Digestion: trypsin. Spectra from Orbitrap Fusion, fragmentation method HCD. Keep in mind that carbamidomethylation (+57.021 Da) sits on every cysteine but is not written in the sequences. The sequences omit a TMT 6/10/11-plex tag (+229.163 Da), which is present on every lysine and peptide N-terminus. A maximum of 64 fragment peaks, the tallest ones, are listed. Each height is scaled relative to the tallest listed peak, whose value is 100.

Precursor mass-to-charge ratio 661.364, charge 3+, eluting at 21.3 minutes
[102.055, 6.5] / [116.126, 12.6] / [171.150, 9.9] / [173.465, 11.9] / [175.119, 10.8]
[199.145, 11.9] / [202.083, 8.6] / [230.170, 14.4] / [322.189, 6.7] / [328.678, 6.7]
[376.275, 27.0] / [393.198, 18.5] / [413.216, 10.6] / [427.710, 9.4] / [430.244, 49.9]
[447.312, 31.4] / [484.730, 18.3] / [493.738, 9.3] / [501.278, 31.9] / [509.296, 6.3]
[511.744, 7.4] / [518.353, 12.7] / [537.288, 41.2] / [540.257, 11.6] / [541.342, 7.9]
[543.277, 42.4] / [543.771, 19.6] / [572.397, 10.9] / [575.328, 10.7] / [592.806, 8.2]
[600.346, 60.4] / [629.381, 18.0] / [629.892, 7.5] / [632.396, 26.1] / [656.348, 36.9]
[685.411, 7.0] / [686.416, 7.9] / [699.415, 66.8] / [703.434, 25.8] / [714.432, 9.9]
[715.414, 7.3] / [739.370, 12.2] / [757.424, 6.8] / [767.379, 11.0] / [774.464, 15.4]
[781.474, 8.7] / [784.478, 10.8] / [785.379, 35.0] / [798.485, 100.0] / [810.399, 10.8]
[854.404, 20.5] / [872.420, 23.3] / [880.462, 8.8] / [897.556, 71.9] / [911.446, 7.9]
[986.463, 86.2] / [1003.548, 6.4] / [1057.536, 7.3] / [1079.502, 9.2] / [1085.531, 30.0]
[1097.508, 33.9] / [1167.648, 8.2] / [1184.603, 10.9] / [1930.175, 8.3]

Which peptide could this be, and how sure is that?
* EAPEESNVVVVVAPASR (confidence 99%)

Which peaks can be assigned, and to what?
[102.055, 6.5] immonium E / [116.126, 12.6] unknown / [171.150, 9.9] int. VV-28 / [173.465, 11.9] unknown / [175.119, 10.8] y1
[199.145, 11.9] int. VV / [202.083, 8.6] int. SN / [230.170, 14.4] whole tag / [322.189, 6.7] unknown / [328.678, 6.7] unknown
[376.275, 27.0] unknown / [393.198, 18.5] unknown / [413.216, 10.6] y4-17 / [427.710, 9.4] unknown / [430.244, 49.9] unknown
[447.312, 31.4] unknown / [484.730, 18.3] unknown / [493.738, 9.3] unknown / [501.278, 31.9] y5 / [509.296, 6.3] b3-18
[511.744, 7.4] unknown / [518.353, 12.7] unknown / [537.288, 41.2] unknown / [540.257, 11.6] unknown / [541.342, 7.9] unknown
[543.277, 42.4] unknown / [543.771, 19.6] unknown / [572.397, 10.9] unknown / [575.328, 10.7] unknown / [592.806, 8.2] unknown
[600.346, 60.4] y6 / [629.381, 18.0] unknown / [629.892, 7.5] unknown / [632.396, 26.1] unknown / [656.348, 36.9] b4
[685.411, 7.0] unknown / [686.416, 7.9] unknown / [699.415, 66.8] y7 / [703.434, 25.8] unknown / [714.432, 9.9] unknown
[715.414, 7.3] unknown / [739.370, 12.2] unknown / [757.424, 6.8] unknown / [767.379, 11.0] b5-18 / [774.464, 15.4] unknown
[781.474, 8.7] unknown / [784.478, 10.8] unknown / [785.379, 35.0] unknown / [798.485, 100.0] y8 / [810.399, 10.8] unknown
[854.404, 20.5] b6-18 / [872.420, 23.3] b6 / [880.462, 8.8] unknown / [897.556, 71.9] y9 / [911.446, 7.9] unknown
[986.463, 86.2] b7 / [1003.548, 6.4] unknown / [1057.536, 7.3] a8 / [1079.502, 9.2] unknown / [1085.531, 30.0] b8
[1097.508, 33.9] unknown / [1167.648, 8.2] unknown / [1184.603, 10.9] b9 / [1930.175, 8.3] unknown